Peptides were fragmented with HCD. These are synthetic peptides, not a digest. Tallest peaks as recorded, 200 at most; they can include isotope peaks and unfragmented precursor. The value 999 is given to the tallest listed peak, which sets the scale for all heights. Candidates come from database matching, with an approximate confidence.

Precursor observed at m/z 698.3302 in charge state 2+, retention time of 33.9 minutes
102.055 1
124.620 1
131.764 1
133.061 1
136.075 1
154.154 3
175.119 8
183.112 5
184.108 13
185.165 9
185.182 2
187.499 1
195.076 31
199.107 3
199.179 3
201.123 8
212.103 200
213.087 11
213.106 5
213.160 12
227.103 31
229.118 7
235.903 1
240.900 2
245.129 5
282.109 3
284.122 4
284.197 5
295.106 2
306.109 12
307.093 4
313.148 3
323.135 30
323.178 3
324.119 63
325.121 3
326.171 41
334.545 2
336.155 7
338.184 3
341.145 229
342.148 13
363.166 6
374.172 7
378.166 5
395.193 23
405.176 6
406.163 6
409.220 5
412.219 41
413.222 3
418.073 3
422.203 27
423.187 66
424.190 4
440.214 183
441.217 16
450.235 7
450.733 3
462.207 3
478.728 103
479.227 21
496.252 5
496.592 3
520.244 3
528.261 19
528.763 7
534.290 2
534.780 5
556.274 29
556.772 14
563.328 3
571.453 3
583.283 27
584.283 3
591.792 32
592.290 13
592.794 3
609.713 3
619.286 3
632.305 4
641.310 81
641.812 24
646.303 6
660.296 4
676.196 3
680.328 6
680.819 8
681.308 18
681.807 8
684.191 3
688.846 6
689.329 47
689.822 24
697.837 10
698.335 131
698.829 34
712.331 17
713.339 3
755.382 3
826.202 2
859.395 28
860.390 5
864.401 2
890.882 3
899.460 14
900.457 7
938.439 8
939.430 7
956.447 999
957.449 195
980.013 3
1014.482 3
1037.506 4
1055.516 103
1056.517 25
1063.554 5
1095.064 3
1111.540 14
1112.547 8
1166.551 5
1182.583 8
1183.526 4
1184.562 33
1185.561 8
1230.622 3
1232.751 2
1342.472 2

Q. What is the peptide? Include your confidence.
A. NPEVPFESSAYR - firm, 99%

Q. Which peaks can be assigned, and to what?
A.
y1 175.12
y2 338.18
y3 409.22
y4 496.25
y5 583.28
y6 712.33
y7 859.40
y8 956.45
y8^2 478.73
y9 1055.52
y9^2 528.26
y10 1184.56
y11^2 641.31
b2 212.10
b3 341.15
b4 440.21
y8-H2O 938.44
y9-H2O 1037.51
y10-H2O 1166.55
y11-H2O^2 632.31
b2-NH3 195.08
b3-H2O 323.14
b3-NH3 324.12
b4-H2O 422.20
b4-NH3 423.19
b5-NH3 520.24
a2 184.11
a3 313.15
a4 412.22
precursor-H2O^2 689.33
precursor-NH3^2 689.82
precursor^2 698.34
internal PE-CO 199.11
internal EV-CO 201.12
internal PE 227.10
internal EV 229.12
internal PF 245.13
internal PEV 326.17
internal PFE 374.17
E immonium 102.06
Y immonium 136.08
b2 13C 213.11
b3-NH3 13C 325.12
b3 13C 342.15
a4 13C 413.22
b4-NH3 13C 424.19
b4 13C 441.22
y8^2 13C 479.23
y9^2 13C 528.76
y5 13C 584.28
y11^2 13C 641.81
y6 13C 713.34
y7 13C 860.39
y8 13C 957.45
y9 13C 1056.52
y10 13C 1185.56

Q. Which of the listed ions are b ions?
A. b2, b3 and b4.

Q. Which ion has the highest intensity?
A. m/z 956.447 = y8; the last 8 residues (PFESSAYR), charge 1+.

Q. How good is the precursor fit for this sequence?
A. That is an error of -0.6 ppm, since the calculated m/z is 698.3306.